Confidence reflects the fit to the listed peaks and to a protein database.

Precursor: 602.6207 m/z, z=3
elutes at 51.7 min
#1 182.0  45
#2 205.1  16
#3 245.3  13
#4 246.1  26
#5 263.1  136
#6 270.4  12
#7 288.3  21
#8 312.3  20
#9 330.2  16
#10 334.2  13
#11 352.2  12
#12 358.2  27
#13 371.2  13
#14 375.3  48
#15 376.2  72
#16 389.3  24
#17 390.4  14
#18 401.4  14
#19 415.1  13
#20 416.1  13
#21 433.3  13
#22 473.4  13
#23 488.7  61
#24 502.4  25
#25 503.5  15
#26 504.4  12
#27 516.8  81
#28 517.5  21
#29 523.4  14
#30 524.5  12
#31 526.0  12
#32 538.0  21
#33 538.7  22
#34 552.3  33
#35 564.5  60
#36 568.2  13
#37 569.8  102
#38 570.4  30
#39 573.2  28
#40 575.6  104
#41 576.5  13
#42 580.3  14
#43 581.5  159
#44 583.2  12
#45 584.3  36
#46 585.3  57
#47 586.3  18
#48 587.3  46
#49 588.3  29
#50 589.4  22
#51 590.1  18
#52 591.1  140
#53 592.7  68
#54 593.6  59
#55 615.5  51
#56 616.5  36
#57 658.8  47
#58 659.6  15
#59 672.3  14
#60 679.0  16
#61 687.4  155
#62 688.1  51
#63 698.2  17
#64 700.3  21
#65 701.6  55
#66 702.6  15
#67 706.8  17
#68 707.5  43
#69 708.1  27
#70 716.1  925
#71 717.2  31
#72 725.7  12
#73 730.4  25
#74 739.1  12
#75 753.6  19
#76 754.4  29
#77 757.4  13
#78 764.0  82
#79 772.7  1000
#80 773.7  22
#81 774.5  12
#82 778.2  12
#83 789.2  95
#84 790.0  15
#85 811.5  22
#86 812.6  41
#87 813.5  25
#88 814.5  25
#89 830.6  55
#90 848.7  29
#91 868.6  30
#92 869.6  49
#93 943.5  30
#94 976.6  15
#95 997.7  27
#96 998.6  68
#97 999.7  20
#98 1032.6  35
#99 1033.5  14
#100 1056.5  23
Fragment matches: 288.3 = y2 +IR, 701.6 = y5 +YHI, 830.6 = y6 +E, 1032.6 = y8 +SD, 516.8 = y8++, 687.4 = y12++, 716.1 = y13++ +G, 772.7 = y14++ +L, 263.1 = b2 +DM(+15.99), 376.2 = b3 +L, 812.6 = y6-H2O, 358.2 = b3-H2O, 587.3 = b6-NH3, 702.6 = y5 M+1, 1033.5 = y8 M+1
Candidate sequences:
1. DM(+15.99)LGGNGISDEYHIIR, firm
Mods: oxidation on M2
Molecular formula: C76H120N22O27S
Monoisotopic mass: 1804.8414 Da
Bond coverage: 7 of 15
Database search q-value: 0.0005
Residues the ladder does not order: D1-M2, G5-I8, S9-D10, Y12-I14, I15-R16

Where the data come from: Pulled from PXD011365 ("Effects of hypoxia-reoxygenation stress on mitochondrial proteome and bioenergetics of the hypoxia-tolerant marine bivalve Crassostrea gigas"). The origin of the sample is Magallana gigas. Conditions of this sample: material: gill mitochondria. Peptides were generated by digestion with trypsin. Fragmented by CID. Fragments were measured at unit resolution, so match them within 0.5 m/z.